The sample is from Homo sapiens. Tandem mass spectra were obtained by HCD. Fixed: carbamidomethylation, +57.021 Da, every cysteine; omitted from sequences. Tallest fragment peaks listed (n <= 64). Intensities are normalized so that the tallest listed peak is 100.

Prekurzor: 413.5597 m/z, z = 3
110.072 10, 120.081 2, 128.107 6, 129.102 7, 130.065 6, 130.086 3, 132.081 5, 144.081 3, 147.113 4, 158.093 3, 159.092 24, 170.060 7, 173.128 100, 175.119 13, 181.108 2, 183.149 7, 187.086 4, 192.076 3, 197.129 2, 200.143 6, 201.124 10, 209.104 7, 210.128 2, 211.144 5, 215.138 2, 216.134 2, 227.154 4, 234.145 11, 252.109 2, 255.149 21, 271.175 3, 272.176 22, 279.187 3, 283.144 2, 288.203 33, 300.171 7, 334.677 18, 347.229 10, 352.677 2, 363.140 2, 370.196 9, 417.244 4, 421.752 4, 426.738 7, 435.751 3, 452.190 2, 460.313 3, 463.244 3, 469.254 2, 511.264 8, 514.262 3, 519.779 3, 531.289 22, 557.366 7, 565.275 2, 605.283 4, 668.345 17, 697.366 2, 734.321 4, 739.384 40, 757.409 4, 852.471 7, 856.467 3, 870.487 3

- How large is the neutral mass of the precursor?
  The expression (m/z − 1.00728) × 3 evaluates to 1237.657 Da.

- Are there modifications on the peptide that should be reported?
  No, none to report.

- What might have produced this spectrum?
  SLWLAHNEIR [very strong]

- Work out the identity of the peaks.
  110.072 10 immonium H, 120.081 2 none, 128.107 6 none, 129.102 7 none, 130.065 6 none, 130.086 3 none, 132.081 5 none, 144.081 3 none, 147.113 4 none, 158.093 3 y1-NH3, 159.092 24 immonium W, 170.060 7 none, 173.128 100 a2, 175.119 13 y1, 181.108 2 int AH-CO, 183.149 7 none, 187.086 4 none, 192.076 3 none, 197.129 2 none, 200.143 6 none, 201.124 10 b2, 209.104 7 int AH, 210.128 2 none, 211.144 5 none, 215.138 2 none, 216.134 2 none, 227.154 4 none, 234.145 11 none, 252.109 2 int HN, 255.149 21 none, 271.175 3 y2-NH3, 272.176 22 int LW-CO, 279.187 3 none, 283.144 2 none, 288.203 33 y2, 300.171 7 int LW, 334.677 18 y5²⁺, 347.229 10 none, 352.677 2 none, 363.140 2 none, 370.196 9 y6²⁺, 417.244 4 y3, 421.752 4 none, 426.738 7 y7²⁺, 435.751 3 none, 452.190 2 int AHNE, 460.313 3 none, 463.244 3 none, 469.254 2 none, 511.264 8 y8-NH3²⁺, 514.262 3 y4-NH3, 519.779 3 y8²⁺, 531.289 22 y4, 557.366 7 none, 565.275 2 none, 605.283 4 none, 668.345 17 y5, 697.366 2 none, 734.321 4 none, 739.384 40 y6, 757.409 4 none, 852.471 7 y7, 856.467 3 none, 870.487 3 none